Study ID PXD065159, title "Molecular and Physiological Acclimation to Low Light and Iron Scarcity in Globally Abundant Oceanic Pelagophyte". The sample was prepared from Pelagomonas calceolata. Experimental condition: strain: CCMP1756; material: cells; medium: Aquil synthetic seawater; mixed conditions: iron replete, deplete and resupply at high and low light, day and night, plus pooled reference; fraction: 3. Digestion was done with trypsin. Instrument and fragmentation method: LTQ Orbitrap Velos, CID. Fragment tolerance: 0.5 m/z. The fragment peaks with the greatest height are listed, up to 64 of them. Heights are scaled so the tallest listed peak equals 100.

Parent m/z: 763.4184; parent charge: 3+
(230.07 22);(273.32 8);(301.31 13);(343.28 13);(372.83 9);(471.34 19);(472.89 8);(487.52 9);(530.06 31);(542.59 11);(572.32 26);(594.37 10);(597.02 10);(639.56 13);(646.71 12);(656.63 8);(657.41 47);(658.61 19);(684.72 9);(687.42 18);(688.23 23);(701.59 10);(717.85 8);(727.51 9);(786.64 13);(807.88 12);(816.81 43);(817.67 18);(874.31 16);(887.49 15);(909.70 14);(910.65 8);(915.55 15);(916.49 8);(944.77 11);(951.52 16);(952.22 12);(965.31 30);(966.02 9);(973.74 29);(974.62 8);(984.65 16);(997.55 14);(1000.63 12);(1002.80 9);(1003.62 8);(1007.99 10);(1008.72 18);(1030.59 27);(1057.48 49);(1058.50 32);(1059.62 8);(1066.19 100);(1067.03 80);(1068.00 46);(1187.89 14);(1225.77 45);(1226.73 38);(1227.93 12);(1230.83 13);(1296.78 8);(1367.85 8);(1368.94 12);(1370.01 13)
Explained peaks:
343.28: b(1)
372.83: y(4)++
471.34: b(2)
472.89: y(6)++
530.06: y(7)++
542.59: b(8)-H2O++ or b(3)
594.37: y(8)++
657.41: b(4)
687.42: y(10)++
727.51: y(4)-NH3
816.81: y(12)++
874.31: y(13)++
887.49: a(6)
909.70: y(14)++
915.55: b(6)
916.49: b(6) 13C
944.77: y(6)
951.52: b(13)++
973.74: y(15)++
1007.99: b(14)++
1057.48: b(15)++
1187.89: y(8)
1230.83: b(9)
Proposed sequence: (tmt)-LQADEESVENAEK(tmt)LVR
Estimated confidence: 99%
Modified residues: a TMT 6/10/11-plex tag on the N-terminus and a TMT 6/10/11-plex tag on K13 | Chemical formula: C92[13C]8H168N24[15N]2O34 | Mass error: -4.0 ppm | Source protein: PX domain-containing protein (PCAL00307_LOCUS21353, A0A7S4A709) | Position in protein: 492-507 | Taxon: Pelagomonas calceolata | Precursor neutral mass: 2287.233 Da | Order taken from the database: S7-V8, A11-E12